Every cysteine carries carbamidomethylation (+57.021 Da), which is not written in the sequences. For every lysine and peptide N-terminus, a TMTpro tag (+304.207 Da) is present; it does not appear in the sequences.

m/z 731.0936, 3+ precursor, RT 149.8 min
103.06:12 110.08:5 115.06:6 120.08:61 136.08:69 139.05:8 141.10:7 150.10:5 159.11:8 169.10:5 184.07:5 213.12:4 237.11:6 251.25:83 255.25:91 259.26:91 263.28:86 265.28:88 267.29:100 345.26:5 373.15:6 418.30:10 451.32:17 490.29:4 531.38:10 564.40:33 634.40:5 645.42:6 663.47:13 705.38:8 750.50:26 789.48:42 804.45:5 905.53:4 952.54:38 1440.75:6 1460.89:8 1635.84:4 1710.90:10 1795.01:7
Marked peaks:
y(1) 451.32
y(2) 564.40
y(3) 663.47
y(4) 750.50
b(1) 418.30
b(2) 531.38
b(3) 645.42
b(5) 789.48
b(6) 952.54
immonium F 120.08
immonium Y 136.08
Interpretation: LLNSGYFENVSVLK, secure, 99%
PTMs: only the fixed ones | Matched intensity: 32% | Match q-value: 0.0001

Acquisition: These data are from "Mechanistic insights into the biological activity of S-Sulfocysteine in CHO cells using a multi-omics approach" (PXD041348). The sample was taken from Cricetulus griseus. Conditions of this sample: run type: fraction series; strain: CHO-K1 GS; material: cells; extract: tryptic peptides, high pH reversed-phase fraction; fraction: fraction 4. Enzyme used for proteolysis: trypsin. Acquisition was done on timsTOF Pro.